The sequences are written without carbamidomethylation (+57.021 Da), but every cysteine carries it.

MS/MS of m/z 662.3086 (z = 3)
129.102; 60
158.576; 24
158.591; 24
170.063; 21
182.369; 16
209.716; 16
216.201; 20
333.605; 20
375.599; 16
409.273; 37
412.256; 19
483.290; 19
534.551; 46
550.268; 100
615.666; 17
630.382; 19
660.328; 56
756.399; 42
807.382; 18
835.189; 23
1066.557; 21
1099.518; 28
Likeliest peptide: M(+15.99)DQREPLPPAPAENEM(+15.99)K (confidence 60%)
Observed mass: 1983.904 Da
Peaks accounted for: 129.10 is y1-H2O, 550.27 is y10(2+), 660.33 is b12(2+), 1099.52 is y10

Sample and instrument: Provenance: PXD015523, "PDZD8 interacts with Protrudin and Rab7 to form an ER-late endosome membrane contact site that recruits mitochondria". The sample was taken from Homo sapiens. Conditions of this sample: strain: HCT116; material: cells; treatment: DSP crosslinking; extract: immunoprecipitation, on-bead tryptic digest. The proteins had been digested by trypsin. Acquisition was done on Q Exactive Plus. The software merged each recognised isotope cluster into one peak at charge 1.